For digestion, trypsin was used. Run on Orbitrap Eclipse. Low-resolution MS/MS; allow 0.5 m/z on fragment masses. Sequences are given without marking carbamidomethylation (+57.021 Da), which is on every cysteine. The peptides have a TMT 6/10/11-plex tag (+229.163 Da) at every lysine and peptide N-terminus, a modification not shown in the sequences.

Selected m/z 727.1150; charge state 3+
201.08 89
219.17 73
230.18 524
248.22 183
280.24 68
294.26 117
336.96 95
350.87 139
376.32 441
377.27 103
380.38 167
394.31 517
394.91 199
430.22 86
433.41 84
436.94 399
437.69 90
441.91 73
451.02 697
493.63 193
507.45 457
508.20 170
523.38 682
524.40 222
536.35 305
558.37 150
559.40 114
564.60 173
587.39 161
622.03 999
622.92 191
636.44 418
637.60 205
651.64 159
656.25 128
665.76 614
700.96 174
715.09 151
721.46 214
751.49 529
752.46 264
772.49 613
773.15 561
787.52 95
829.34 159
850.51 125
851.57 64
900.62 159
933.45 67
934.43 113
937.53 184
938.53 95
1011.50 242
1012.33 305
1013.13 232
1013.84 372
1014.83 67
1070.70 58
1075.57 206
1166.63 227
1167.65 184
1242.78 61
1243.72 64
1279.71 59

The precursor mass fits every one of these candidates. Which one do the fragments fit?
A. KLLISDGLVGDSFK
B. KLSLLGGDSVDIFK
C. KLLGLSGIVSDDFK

Pick B, KLSLLGGDSVDIFK. The counts of b and y ions that match are 11 for A, 27 for B and 11 for C.

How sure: confident
Labelled peaks: y1 376.32; y2 523.38; y3 636.44; y4 751.49; y5 850.51; y6 937.53; y9 1166.63; y10 1279.71; b1 587.39; b1(2+) 294.26; b2(2+) 350.87; b3 787.52; b3(2+) 394.31; b4 900.62; b4(2+) 451.02; b5 1013.84; b5(2+) 507.45; b6 1070.70; b6(2+) 536.35; b7(2+) 564.60; b8 1242.78; b8(2+) 622.03; b9(2+) 665.76; b10(2+) 715.09; b11(2+) 772.49; b12(2+) 829.34; b4-H2O(2+) 441.91; prec-H2O(3+) 721.46; y1 isotope 377.27; y2 isotope 524.40; y3 isotope 637.60; y4 isotope 752.46; y5 isotope 851.57; y6 isotope 938.53; b5 isotope 1014.83; y9 isotope 1167.65